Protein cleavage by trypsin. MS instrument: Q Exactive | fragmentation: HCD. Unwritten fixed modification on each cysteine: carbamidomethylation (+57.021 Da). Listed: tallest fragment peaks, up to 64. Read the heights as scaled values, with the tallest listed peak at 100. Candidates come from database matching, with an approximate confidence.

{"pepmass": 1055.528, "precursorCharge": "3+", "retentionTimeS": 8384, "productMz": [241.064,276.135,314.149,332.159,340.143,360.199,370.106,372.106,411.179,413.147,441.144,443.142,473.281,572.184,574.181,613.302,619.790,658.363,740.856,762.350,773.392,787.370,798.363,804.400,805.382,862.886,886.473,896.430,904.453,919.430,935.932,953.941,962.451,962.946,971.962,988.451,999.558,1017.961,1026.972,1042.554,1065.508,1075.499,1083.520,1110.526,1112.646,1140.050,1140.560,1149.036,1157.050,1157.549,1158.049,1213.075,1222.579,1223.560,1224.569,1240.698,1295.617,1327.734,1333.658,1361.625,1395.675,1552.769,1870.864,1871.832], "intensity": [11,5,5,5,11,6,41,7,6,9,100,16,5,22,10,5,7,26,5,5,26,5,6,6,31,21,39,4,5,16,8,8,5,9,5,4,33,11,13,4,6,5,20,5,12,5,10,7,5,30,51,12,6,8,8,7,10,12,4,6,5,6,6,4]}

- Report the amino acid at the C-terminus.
  R = arginine.

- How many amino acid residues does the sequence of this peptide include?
  It contains 28 residues.

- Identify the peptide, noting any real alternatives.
  MAHAFNTTVHQLEDELSQLILDGQINAR, firm

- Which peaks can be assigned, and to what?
  340.143,b3
360.199,y3
411.179,b4
473.281,y4
619.790,b11++
658.363,y6
740.856,b13++
773.392,y7
798.363,b14++
862.886,b15++
886.473,y8
919.430,b16++
953.941,b17-H2O++
962.946,b17++
999.558,y9
1017.961,b18-H2O++
1026.972,b18++
1083.520,b19++
1110.526,b10
1112.646,y10
1140.050,b20++
1140.560,b20++ 13C
1240.698,y11
1327.734,y12
1333.658,b12-H2O